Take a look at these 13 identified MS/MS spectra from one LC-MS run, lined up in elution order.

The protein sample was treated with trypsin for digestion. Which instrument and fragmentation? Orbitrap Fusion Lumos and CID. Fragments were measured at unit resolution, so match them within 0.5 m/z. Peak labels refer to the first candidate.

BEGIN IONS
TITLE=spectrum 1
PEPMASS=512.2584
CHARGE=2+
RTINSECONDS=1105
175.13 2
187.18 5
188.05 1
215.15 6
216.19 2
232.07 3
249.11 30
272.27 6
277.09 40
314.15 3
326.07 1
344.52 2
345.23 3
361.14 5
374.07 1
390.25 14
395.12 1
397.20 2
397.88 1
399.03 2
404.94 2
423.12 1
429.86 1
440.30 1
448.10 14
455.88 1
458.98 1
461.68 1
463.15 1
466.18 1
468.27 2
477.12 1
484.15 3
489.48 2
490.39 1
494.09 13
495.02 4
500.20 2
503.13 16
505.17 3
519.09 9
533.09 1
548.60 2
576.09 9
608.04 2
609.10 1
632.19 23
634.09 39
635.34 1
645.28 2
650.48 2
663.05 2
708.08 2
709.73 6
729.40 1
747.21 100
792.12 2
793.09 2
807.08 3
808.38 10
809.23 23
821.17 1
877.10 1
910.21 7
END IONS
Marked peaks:
| m/z | ion |
|---|---|
| 232.07 | y2 |
| 361.14 | y3 |
| 448.10 | y4 |
| 519.09 | y5 |
| 634.09 | y6 |
| 747.21 | y7 |
| 910.21 | y8 |
| 277.09 | b2 |
| 390.25 | b3 |
| 505.17 | b4 |
| 576.09 | b5 |
| 663.05 | b6 |
| 792.12 | b7 |
| 215.15 | y2-17 |
| 249.11 | a2 |
| 503.13 | prec-18(2+) |
Top candidate: IYLDASEGR
Match confidence: 0.99
Other possibilities: none close
PTMs: none
Precursor mass error: -1.0 ppm
Residues whose order the peaks leave open: G8-R9

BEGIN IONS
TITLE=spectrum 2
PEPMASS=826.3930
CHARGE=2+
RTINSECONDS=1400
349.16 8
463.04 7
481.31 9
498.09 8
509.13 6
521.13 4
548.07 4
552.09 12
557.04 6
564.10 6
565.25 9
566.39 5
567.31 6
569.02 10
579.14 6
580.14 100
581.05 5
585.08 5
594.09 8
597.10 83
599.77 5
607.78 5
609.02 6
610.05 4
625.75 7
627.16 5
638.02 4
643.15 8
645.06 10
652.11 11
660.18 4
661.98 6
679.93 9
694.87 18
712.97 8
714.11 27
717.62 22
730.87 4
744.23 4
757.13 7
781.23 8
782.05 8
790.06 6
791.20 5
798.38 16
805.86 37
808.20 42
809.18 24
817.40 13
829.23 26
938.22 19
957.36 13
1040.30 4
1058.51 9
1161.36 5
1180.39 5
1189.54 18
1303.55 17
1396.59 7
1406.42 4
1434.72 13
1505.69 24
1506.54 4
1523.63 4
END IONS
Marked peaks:
| m/z | ion |
|---|---|
| 349.16 | y3 |
| 463.04 | y4 |
| 594.09 | y5 |
| 938.22 | y8 |
| 1180.39 | y10 |
| 1396.59 | y12 |
| 585.08 | b5 |
| 714.11 | b6 |
| 829.23 | b7 |
| 957.36 | b8 |
| 1058.51 | b9 |
| 1189.54 | b10 |
| 1303.55 | b11 |
| 1434.72 | b12 |
| 1505.69 | b13 |
| 567.31 | b5-18 |
| 1040.30 | b9-18 |
| 817.40 | prec-18(2+) |
| 1506.54 | b13+i |
Top candidate: VRESLEDQTMNMAK
Match confidence: 0.99
Other possibilities: none close
PTMs: none
Precursor mass error: +0.5 ppm
Residues whose order the peaks leave open: V1-R2, E3-S4

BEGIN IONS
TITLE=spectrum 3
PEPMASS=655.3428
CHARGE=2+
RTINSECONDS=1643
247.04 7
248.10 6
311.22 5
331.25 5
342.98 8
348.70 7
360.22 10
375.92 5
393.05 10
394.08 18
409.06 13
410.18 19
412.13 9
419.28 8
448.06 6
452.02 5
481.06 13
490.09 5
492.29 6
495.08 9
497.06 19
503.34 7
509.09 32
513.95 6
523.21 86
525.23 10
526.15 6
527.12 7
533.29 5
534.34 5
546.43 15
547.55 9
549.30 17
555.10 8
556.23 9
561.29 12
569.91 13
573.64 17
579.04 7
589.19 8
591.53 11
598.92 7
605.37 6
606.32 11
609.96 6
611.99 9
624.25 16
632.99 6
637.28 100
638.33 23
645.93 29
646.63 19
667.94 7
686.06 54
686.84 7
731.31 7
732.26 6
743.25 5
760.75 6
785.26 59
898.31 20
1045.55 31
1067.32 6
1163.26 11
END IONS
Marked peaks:
| m/z | ion |
|---|---|
| 448.06 | y4 |
| 549.30 | y5 |
| 686.06 | y6 |
| 785.26 | y7 |
| 393.05 | y7(2+) |
| 898.31 | y8 |
| 1045.55 | y9 |
| 523.21 | y9(2+) |
| 412.13 | b3 |
| 525.23 | b4 |
| 624.25 | b5 |
| 1163.26 | b10 |
| 247.04 | b2-18 |
| 394.08 | b3-18 |
| 606.32 | b5-18 |
| 743.25 | b6-18 |
| 497.06 | a4 |
Top candidate: YTFLVHTEATK
Match confidence: 0.99
Other possibilities: none close
PTMs: none
Precursor mass error: -0.3 ppm
Residues whose order the peaks leave open: Y1-T2, E8-T10

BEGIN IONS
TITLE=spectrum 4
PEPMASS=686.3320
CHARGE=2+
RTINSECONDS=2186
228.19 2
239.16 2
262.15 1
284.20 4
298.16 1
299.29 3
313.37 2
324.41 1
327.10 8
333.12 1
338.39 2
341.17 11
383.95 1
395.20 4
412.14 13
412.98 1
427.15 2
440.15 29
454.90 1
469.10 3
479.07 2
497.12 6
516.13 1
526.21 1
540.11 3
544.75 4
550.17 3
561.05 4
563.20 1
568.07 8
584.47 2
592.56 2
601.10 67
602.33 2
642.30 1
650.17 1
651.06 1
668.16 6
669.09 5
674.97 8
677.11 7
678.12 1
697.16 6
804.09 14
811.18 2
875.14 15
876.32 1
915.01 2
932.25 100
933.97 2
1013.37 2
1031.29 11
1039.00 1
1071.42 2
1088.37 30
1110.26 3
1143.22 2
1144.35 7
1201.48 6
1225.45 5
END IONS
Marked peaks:
| m/z | ion |
|---|---|
| 561.05 | y4 |
| 674.97 | y5 |
| 804.09 | y6 |
| 875.14 | y7 |
| 932.25 | y8 |
| 1031.29 | y9 |
| 1088.37 | y10 |
| 544.75 | y10(2+) |
| 1201.48 | y11 |
| 601.10 | y11(2+) |
| 284.20 | b3 |
| 341.17 | b4 |
| 440.15 | b5 |
| 497.12 | b6 |
| 568.07 | b7 |
| 697.16 | b8 |
| 811.18 | b9 |
| 1110.26 | b11 |
| 1225.45 | b12 |
| 550.17 | b7-18 |
| 412.14 | a5 |
| 469.10 | a6 |
| 677.11 | prec-18(2+) |
| 876.32 | y7+i |
Top candidate: AVIGVGAENC[+125.0477]ADK
Match confidence: 0.99
Other possibilities: none close
PTMs: N-ethylmaleimide on C10
Precursor mass error: -0.4 ppm
Residues whose order the peaks leave open: A1-V2, C10-A11

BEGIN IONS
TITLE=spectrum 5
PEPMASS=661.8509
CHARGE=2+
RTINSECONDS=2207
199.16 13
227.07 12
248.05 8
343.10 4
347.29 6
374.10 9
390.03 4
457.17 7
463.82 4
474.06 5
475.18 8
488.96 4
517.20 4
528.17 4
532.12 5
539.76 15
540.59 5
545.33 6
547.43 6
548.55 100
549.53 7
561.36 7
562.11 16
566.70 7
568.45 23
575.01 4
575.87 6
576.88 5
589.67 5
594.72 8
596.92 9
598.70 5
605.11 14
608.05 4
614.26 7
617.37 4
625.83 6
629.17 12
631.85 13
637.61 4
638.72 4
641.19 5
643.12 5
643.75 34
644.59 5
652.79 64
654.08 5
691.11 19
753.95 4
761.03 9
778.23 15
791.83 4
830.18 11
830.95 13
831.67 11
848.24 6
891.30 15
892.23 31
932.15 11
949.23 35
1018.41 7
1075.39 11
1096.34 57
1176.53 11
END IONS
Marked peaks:
| m/z | ion |
|---|---|
| 248.05 | y2 |
| 562.11 | y5 |
| 691.11 | y6 |
| 778.23 | y7 |
| 892.23 | y8 |
| 949.23 | y9 |
| 1096.34 | y10 |
| 548.55 | y10(2+) |
| 605.11 | y11(2+) |
| 227.07 | b2 |
| 374.10 | b3 |
| 848.24 | b8 |
| 1075.39 | b10 |
| 1176.53 | b11 |
| 457.17 | y4-18 |
| 932.15 | y9-17 |
| 539.76 | y10-18(2+) |
| 528.17 | b5-17 |
| 614.26 | b6-18 |
| 830.18 | b8-18 |
| 517.20 | a5 |
| 475.18 | y4 or y9(2+) |
| 652.79 | prec-18(2+) |
Top candidate: LLFGNSESQVTK
Match confidence: 0.99
Other possibilities: none close
PTMs: none
Precursor mass error: -0.4 ppm
Residues whose order the peaks leave open: Q9-V10

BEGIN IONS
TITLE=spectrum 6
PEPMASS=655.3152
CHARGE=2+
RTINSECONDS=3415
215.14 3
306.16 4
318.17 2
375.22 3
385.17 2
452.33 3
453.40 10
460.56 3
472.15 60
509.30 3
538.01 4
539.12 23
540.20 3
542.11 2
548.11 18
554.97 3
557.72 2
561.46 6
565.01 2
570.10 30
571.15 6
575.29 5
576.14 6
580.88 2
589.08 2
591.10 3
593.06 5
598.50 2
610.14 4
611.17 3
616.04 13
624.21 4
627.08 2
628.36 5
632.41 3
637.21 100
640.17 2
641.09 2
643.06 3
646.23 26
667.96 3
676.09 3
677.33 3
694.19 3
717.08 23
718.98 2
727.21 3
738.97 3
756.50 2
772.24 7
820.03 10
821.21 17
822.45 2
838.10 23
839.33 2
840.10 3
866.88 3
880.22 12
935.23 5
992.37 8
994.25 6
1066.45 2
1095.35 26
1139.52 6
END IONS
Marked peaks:
| m/z | ion |
|---|---|
| 306.16 | y2 |
| 616.04 | y4 |
| 717.08 | y5 |
| 880.22 | y6 |
| 994.25 | y7 |
| 1095.35 | y8 |
| 548.11 | y8(2+) |
| 215.14 | b2 |
| 593.06 | b5 |
| 694.19 | b6 |
| 539.12 | y8-18(2+) |
| 576.14 | b5-17 |
| 676.09 | b6-18 |
| 646.23 | prec-18(2+) |
Top candidate: LTTNYTYFMR
Match confidence: 0.99
Other possibilities: none close
PTMs: none
Precursor mass error: -1.1 ppm
Residues whose order the peaks leave open: L1-T2, Y7-F8, M9-R10

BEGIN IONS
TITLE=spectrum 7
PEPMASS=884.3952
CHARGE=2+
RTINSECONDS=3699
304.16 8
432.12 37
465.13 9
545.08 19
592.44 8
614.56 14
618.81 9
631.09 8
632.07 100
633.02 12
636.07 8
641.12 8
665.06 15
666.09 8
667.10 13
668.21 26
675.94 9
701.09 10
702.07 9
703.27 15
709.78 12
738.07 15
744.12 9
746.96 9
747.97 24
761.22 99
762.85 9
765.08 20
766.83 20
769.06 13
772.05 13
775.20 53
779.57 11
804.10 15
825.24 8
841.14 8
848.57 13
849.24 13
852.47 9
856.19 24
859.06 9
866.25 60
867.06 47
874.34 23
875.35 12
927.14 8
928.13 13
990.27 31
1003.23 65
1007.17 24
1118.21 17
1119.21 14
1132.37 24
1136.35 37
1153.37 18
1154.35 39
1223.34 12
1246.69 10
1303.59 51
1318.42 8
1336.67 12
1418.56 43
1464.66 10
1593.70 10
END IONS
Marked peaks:
| m/z | ion |
|---|---|
| 304.16 | y2 |
| 432.12 | y3 |
| 545.08 | y4 |
| 632.07 | y5 |
| 761.22 | y6 |
| 874.34 | y7 |
| 1003.23 | y8 |
| 1132.37 | y9 |
| 1246.69 | y10 |
| 1303.59 | y11 |
| 1418.56 | y12 |
| 709.78 | y12(2+) |
| 775.20 | y13(2+) |
| 465.13 | b4 |
| 636.07 | b6 |
| 765.08 | b7 |
| 1007.17 | b9 |
| 1136.35 | b10 |
| 1223.34 | b11 |
| 1464.66 | b13 |
| 1593.70 | b14 |
| 744.12 | y6-17 |
| 747.97 | b7-17 |
| 990.27 | b9-17 |
| 1118.21 | b10-18 |
| 1318.42 | b12-18 |
| 633.02 | y5+i |
| 1119.21 | b10-18+i |
Top candidate: AFMDGNEEIESLQER
Match confidence: 0.99
Other possibilities: none close
PTMs: none
Precursor mass error: -1.3 ppm
Residues whose order the peaks leave open: A1-F2

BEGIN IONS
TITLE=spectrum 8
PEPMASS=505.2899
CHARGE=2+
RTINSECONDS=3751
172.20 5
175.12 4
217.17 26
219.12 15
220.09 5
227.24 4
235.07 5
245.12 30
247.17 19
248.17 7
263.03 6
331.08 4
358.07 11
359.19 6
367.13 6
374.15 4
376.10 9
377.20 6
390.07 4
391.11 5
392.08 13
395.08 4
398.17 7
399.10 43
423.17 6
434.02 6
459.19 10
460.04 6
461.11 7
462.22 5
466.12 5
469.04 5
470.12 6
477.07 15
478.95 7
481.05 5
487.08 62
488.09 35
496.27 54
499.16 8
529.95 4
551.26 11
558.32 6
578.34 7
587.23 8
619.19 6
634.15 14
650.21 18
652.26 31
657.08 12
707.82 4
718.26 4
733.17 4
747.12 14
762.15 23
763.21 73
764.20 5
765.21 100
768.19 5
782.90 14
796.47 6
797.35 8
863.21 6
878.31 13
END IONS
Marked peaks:
| m/z | ion |
|---|---|
| 376.10 | y3 |
| 652.26 | y5 |
| 765.21 | y6 |
| 878.31 | y7 |
| 245.12 | b2 |
| 358.07 | b3 |
| 487.08 | b4 |
| 634.15 | b5 |
| 762.15 | b6 |
| 863.21 | b7 |
| 469.04 | b4-18 |
| 496.27 | prec-18(2+) |
Top candidate: MLLEFKTK
Match confidence: 0.99
Other possibilities: none close
PTMs: none
Precursor mass error: -2.5 ppm
Residues whose order the peaks leave open: none

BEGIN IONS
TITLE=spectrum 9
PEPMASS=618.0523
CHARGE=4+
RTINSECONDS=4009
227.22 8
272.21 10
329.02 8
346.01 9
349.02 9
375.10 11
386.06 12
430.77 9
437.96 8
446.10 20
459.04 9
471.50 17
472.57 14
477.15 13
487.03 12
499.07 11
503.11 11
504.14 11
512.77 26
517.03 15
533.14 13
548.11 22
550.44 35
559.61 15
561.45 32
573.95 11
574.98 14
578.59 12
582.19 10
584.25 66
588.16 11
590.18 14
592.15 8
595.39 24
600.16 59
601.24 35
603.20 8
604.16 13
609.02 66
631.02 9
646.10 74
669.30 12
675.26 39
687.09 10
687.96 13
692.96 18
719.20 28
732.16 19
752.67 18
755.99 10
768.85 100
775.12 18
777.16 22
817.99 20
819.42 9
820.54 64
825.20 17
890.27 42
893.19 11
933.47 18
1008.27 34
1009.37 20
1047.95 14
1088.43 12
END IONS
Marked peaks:
| m/z | ion |
|---|---|
| 375.10 | y3 |
| 446.10 | y4 |
| 533.14 | y5 |
| 604.16 | y6 |
| 820.54 | y8 |
| 590.18 | y11(2+) |
| 825.20 | b15(2+) |
| 550.44 | b15(3+) |
| 584.25 | b16(3+) |
| 675.26 | b19(3+) |
| 1047.95 | b20(2+) |
| 768.85 | y14(2+) or b14(2+) |
Top candidate: RGHTPIGVDVEEMDITDASAVEK
Match confidence: 0.99
Other possibilities: none close
PTMs: none
Precursor mass error: -2.1 ppm
Residues whose order the peaks leave open: R1-E12, M13-I15, V21-K23

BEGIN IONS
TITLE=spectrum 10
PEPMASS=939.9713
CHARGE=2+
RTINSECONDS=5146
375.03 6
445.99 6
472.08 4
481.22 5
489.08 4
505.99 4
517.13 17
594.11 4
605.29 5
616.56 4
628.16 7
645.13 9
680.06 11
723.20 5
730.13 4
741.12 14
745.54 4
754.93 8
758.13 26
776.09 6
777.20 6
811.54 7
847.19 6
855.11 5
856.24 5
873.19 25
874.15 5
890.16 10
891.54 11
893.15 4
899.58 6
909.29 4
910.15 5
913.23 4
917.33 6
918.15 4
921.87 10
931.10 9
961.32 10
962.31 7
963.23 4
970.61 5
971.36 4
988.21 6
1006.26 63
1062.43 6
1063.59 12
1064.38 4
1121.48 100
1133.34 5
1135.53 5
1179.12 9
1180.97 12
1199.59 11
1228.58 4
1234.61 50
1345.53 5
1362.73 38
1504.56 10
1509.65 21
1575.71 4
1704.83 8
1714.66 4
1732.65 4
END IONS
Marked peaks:
| m/z | ion |
|---|---|
| 375.03 | y3 |
| 445.99 | y4 |
| 680.06 | y6 |
| 909.29 | y8 |
| 1006.26 | y9 |
| 1121.48 | y10 |
| 1234.61 | y11 |
| 1362.73 | y12 |
| 1509.65 | y13 |
| 645.13 | b6 |
| 758.13 | b7 |
| 873.19 | b8 |
| 1199.59 | b11 |
| 1504.56 | b14 |
| 1575.71 | b15 |
| 1704.83 | b16 |
| 988.21 | y9-18 |
| 628.16 | b6-17 |
| 741.12 | b7-17 |
| 856.24 | b8-17 |
| 489.08 | a5 |
| 517.13 | y5 or b5 |
| 931.10 | prec-18(2+) |
| 874.15 | b8+i |
Top candidate: GQALFQIDPTQYAAAER
Match confidence: 0.99
Other possibilities: none close
PTMs: none
Precursor mass error: +0.5 ppm
Residues whose order the peaks leave open: G1-L4, T10-Q11, Y12-A13

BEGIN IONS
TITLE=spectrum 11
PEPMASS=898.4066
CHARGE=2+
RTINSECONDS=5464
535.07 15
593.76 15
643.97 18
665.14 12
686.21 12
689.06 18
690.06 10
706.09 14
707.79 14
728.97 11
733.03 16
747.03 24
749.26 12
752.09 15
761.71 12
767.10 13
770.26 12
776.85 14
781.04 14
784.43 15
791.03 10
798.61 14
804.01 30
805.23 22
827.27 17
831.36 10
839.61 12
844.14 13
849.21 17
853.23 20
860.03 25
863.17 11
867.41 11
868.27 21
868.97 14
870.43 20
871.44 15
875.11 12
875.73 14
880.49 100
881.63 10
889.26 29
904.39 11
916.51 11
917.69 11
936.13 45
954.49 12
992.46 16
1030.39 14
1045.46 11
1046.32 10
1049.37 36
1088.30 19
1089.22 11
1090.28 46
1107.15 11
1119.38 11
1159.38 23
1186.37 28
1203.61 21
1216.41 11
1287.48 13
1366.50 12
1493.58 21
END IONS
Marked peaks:
| m/z | ion |
|---|---|
| 936.13 | y9 |
| 1049.37 | y10 |
| 1186.37 | y11 |
| 593.76 | y11(2+) |
| 747.03 | b6 |
| 860.03 | b7 |
| 1088.30 | b8 |
| 1159.38 | b9 |
| 1216.41 | b10 |
| 1287.48 | y12 or b11 |
| 889.26 | prec-18(2+) |
| 1089.22 | b8+i |
Top candidate: [-17.0265]-QFSYTHIC[+125.0477]AGASAFGK
Match confidence: 0.90
Other possibilities: none close
PTMs: cyclisation to pyroglutamate on the N-terminus and N-ethylmaleimide on C8
Precursor mass error: -2.7 ppm
From protein: Electron transfer flavoprotein subunit alpha, mitochondrial (Etfa, Q99LC5)
Residues whose order the peaks leave open: Q1-T5, A11-K16

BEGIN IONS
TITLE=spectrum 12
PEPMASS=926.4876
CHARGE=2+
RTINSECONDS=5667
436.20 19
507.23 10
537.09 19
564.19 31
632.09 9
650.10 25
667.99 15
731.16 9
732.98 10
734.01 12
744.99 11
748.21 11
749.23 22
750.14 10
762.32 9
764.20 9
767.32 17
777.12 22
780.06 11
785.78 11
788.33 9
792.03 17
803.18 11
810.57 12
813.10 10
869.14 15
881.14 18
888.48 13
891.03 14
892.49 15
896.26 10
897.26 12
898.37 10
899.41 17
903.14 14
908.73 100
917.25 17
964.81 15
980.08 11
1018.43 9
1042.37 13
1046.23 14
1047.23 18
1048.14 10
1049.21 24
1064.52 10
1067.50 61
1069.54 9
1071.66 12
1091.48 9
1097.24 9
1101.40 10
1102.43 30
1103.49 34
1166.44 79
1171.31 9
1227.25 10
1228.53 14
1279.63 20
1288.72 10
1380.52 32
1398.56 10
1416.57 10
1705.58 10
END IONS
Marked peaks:
| m/z | ion |
|---|---|
| 436.20 | y4 |
| 507.23 | y5 |
| 564.19 | y6 |
| 1067.50 | y10 |
| 1166.44 | y11 |
| 1279.63 | y12 |
| 1380.52 | y13 |
| 1288.72 | b12 |
| 1416.57 | b14 |
| 1705.58 | b17 |
| 767.32 | b8-18 |
| 1042.37 | b10-18 |
| 1398.56 | b14-18 |
| 917.25 | prec-18(2+) |
Top candidate: EAGTITIVFQEVGASTTK
Match confidence: 0.99
Other possibilities: none close
PTMs: none
Precursor mass error: -1.0 ppm
Residues whose order the peaks leave open: E1-I5, F9-V12, S15-T17

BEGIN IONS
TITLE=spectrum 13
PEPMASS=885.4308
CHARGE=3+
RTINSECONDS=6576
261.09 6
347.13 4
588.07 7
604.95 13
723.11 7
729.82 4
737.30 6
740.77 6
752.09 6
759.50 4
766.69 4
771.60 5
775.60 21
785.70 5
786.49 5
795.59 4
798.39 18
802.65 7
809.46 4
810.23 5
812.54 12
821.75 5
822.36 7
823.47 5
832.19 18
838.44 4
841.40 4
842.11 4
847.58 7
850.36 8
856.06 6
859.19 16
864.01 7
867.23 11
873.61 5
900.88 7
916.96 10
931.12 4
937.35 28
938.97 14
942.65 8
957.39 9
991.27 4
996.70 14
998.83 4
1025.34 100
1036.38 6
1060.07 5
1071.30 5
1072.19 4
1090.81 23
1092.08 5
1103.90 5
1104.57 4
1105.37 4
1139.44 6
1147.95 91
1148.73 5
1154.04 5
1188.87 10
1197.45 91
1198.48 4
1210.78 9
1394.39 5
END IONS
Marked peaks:
| m/z | ion |
|---|---|
| 347.13 | y3 |
| 723.11 | y6 |
| 822.36 | y7 |
| 937.35 | y8 |
| 1036.38 | y9 |
| 1394.39 | y12 |
| 775.60 | y13(2+) |
| 832.19 | y14(2+) |
| 996.70 | y17(2+) |
| 1025.34 | y18(2+) |
| 1090.81 | y19(2+) |
| 1147.95 | y20(2+) |
| 1197.45 | y21(2+) |
| 261.09 | b2 |
| 604.95 | b5 |
| 991.27 | b9 |
| 1104.57 | b10 |
| 916.96 | b16(2+) |
| 1210.78 | b21(2+) |
| 957.39 | b17-18(2+) |
| 859.19 | b15(2+) or b8-17 |
| 1188.87 | y21-17(2+) or y21-18(2+) |
| 823.47 | y7+i |
Top candidate: IFVNMGDVDIRDENVDVDNFISK
Match confidence: 0.99
Other possibilities: none close
PTMs: none
Precursor mass error: +0.4 ppm
Residues whose order the peaks leave open: I1-F2, D7-D9, D12-N14, D18-F20, S22-K23